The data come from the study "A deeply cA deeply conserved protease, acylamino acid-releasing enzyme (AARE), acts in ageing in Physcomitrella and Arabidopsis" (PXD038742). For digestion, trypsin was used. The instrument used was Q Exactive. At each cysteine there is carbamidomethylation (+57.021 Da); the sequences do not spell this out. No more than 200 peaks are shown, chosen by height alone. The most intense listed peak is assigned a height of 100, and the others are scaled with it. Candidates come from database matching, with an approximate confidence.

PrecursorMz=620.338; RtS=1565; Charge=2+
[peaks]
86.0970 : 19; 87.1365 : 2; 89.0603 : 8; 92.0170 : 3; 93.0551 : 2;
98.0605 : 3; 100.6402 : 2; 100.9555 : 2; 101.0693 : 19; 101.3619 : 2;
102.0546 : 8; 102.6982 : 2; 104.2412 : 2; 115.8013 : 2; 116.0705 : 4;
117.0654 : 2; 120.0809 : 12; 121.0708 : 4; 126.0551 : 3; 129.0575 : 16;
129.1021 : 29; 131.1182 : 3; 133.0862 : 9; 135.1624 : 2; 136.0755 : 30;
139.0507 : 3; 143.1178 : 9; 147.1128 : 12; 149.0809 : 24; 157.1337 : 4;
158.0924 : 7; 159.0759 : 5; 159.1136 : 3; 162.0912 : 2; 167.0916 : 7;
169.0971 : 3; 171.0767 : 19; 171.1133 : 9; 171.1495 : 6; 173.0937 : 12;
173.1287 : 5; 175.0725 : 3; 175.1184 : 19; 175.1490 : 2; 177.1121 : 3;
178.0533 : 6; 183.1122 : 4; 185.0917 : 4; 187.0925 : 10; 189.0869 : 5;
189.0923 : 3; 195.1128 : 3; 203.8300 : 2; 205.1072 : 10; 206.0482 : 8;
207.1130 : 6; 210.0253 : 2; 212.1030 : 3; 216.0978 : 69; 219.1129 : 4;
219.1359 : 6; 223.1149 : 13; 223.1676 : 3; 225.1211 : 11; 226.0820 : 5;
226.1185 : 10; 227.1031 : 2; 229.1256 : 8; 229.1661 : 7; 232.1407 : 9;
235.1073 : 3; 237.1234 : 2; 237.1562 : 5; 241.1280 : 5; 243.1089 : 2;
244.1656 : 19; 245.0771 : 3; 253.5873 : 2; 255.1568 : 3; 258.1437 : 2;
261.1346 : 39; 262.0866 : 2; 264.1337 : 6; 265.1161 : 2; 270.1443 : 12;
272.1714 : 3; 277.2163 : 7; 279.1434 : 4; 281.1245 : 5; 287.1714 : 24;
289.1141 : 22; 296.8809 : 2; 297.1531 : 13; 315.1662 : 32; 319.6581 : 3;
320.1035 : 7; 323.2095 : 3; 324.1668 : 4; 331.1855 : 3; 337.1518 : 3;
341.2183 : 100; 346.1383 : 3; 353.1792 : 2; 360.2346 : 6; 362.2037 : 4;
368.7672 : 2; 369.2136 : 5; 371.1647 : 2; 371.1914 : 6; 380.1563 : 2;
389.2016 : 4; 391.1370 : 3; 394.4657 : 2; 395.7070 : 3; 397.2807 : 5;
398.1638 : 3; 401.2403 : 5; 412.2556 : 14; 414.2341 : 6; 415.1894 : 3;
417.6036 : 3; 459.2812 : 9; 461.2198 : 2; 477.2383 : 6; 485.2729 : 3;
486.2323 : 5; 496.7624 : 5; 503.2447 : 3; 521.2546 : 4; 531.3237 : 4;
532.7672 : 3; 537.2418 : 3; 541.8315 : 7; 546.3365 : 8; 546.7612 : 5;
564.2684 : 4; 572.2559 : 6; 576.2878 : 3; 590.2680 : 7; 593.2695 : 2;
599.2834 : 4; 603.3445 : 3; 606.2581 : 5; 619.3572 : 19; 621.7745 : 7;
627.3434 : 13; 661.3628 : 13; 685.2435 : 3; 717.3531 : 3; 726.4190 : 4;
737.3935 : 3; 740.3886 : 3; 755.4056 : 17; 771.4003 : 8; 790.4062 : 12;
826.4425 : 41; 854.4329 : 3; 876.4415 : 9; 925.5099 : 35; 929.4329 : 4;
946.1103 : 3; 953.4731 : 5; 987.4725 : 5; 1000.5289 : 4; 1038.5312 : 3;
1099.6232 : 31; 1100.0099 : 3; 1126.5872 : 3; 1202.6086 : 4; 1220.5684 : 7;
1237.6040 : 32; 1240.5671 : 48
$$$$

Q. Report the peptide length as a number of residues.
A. The peptide has 13 residues.

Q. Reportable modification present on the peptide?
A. No, there is none to report.

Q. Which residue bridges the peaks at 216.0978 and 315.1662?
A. The step is 99.0684; valine (V) has residue mass 99.0684 and matches it.

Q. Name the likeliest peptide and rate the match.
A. SGAVVAQSQAPPK [confident]

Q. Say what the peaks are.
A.
147.1128	y1
244.1656	y2
341.2183	y3
412.2556	y4
627.3434	y6
755.4056	y7
826.4425	y8
925.5099	y9
216.0978	b3
315.1662	b4
414.2341	b5
485.2729	b6
129.1021	y1-18
323.2095	y3-18
737.3935	y7-18
297.1531	b4-18
117.0654	a2
287.1714	a4

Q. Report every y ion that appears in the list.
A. y1, y2, y3, y4, y6, y7, y8 and y9.